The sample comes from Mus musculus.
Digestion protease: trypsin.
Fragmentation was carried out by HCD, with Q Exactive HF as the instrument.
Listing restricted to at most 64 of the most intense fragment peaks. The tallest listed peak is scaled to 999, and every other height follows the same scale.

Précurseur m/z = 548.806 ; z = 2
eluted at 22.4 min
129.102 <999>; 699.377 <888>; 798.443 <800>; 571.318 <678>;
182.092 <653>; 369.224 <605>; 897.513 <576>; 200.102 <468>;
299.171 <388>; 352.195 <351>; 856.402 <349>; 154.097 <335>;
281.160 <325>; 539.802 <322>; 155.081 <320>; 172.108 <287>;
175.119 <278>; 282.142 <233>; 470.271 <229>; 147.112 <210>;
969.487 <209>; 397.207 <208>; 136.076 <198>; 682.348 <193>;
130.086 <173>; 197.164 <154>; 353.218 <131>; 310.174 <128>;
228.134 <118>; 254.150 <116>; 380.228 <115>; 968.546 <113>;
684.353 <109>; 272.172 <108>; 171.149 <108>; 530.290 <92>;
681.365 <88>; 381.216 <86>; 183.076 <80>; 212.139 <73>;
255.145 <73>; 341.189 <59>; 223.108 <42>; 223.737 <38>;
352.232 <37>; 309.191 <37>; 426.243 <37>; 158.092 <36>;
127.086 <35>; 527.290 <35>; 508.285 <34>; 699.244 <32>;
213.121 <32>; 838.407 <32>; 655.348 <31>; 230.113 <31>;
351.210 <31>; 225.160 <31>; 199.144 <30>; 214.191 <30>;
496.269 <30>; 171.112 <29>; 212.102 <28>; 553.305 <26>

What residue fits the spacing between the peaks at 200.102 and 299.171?
The match is valine (V): gap 99.069, residue mass 99.068.

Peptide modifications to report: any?
No.

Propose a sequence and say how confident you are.
QAVVQTTPPR 99%

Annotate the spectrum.
175.12 is y1, 272.17 is y2, 369.22 is y3, 470.27 is y4, 571.32 is y5, 699.38 is y6, 798.44 is y7, 897.51 is y8, 968.55 is y9, 200.10 is b2, 299.17 is b3, 158.09 is y1-NH3, 255.15 is y2-NH3, 352.20 is y3-NH3, 553.31 is y5-H2O, 681.37 is y6-H2O, 682.35 is y6-NH3, 341.19 is y6-H2O++, 182.09 is b2-H2O, 183.08 is b2-NH3, 281.16 is b3-H2O, 282.14 is b3-NH3, 380.23 is b4-H2O, 381.22 is b4-NH3, 508.29 is b5-H2O, 172.11 is a2, 539.80 is prec-H2O++, 171.11 is int AV, 171.15 is int VV-CO, 199.14 is int VV, 212.10 is int QT-H2O, 228.13 is int VQ, 230.11 is int QT
Apparently also in the isolation window: KIGDTSVSYK/2 at m/z 549.29, with 147.11 is y1, 310.17 is y2, 397.21 is y3, 684.35 is y6, 856.40 is y8, 969.49 is y9